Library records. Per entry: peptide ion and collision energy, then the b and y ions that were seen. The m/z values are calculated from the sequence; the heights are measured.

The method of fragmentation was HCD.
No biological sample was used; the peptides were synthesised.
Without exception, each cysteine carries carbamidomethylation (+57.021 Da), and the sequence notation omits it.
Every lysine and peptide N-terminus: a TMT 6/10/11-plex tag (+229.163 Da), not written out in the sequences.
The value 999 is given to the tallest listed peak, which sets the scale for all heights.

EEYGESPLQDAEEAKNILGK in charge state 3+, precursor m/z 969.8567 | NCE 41
359.213 849 b1
376.276 380 y1
433.297 869 y2
488.255 999 b2
546.381 689 y3
565.887 100 y6^2
601.405 220 y7^2
651.319 400 b3
659.465 220 y4
665.927 150 y8^2
708.340 370 b4
730.448 80 y9^2
765.966 290 y10^2
773.508 300 y5
823.480 50 y11^2
837.383 689 b5
887.509 30 y12^2
924.415 609 b6
992.578 110 y14^2
1021.468 40 b7
1068.031 50 b15^2
1100.615 30 y16^2
1125.052 80 b16^2
1130.766 40 y6
1134.552 110 b8
1181.594 30 b17^2
1201.803 40 y7
1262.610 50 b9
1377.637 130 b10

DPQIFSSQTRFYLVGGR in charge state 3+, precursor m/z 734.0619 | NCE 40
175.119 300 y1
289.162 140 y3
345.197 809 b1
388.230 100 y4
442.250 50 b2
484.277 30 y8^2
501.314 100 y5
534.801 30 y9^2
570.308 509 b3
598.830 20 y10^2
642.346 30 y11^2
664.378 140 y6
683.393 290 b4
685.862 50 y12^2
695.370 60 b10^2
759.397 80 y13^2
768.904 40 b11^2
811.446 190 y7
815.939 80 y14^2
830.461 120 b5
850.436 110 b12^2
879.968 50 y15^2
906.978 100 b13^2
917.493 50 b6
928.494 999 y16^2
956.512 20 b14^2
967.547 20 y8
1004.525 50 b7
1013.533 30 b16^2
1699.864 30 b12

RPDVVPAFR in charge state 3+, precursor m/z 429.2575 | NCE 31
175.119 180 y1
193.639 50 b1^2
245.642 100 y4^2
299.679 999 b3^2
322.187 20 y2
349.213 110 b4^2
386.271 20 b1
393.224 40 y3
398.748 170 b5^2
447.274 100 b6^2
482.793 260 b7^2
490.277 470 y4
556.327 70 b8^2
589.346 80 y5
598.351 20 b3
688.414 280 y6
697.419 30 b4
796.488 40 b5
900.494 40 y8
964.578 30 b7

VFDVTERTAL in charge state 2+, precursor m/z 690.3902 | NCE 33
132.102 1 y1
203.139 2 y2
304.187 1 y3
329.239 19 b1
460.288 9 y4
476.307 4 b2
538.801 15 b7^2
589.330 7 y5
591.334 33 b3
624.843 10 b9^2
690.378 999 y6
789.446 25 y7
791.450 6 b5
904.473 4 y8
920.493 6 b6
1051.542 15 y9

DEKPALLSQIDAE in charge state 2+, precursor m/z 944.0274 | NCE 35
148.060 120 y1
219.098 150 y2
334.124 50 y3
345.197 300 b1
447.209 30 y4
474.240 160 b2
556.839 999 b6^2
613.381 889 b7^2
656.897 659 b8^2
720.927 939 b9^2
777.469 190 b10^2
831.498 160 b3
834.982 809 b11^2
870.501 100 b12^2
928.550 20 b4
999.588 70 b5
1056.557 10 y10
1112.672 90 b6
1225.756 50 b7
1312.788 20 b8

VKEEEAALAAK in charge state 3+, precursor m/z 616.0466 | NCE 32
329.239 80 b1
343.752 40 b2^2
376.276 230 y1
408.273 160 b3^2
447.313 410 y2
472.794 190 b4^2
518.350 559 y3
537.316 420 b5^2
572.834 490 b6^2
608.353 999 b7^2
631.434 310 y4
664.895 629 b8^2
700.414 380 b9^2
702.471 140 y5
735.932 110 b10^2
759.451 110 y10^2
773.508 130 y6
902.551 90 y7
944.582 20 b4
1031.593 60 y8
1144.661 40 b6
1160.636 30 y9
1215.698 50 b7
1399.820 30 b9

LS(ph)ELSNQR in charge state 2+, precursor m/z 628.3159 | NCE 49
175.119 999 y1
303.178 170 y2
343.254 420 b1
417.220 100 y3
504.252 130 y4
617.337 240 y5
746.379 50 y6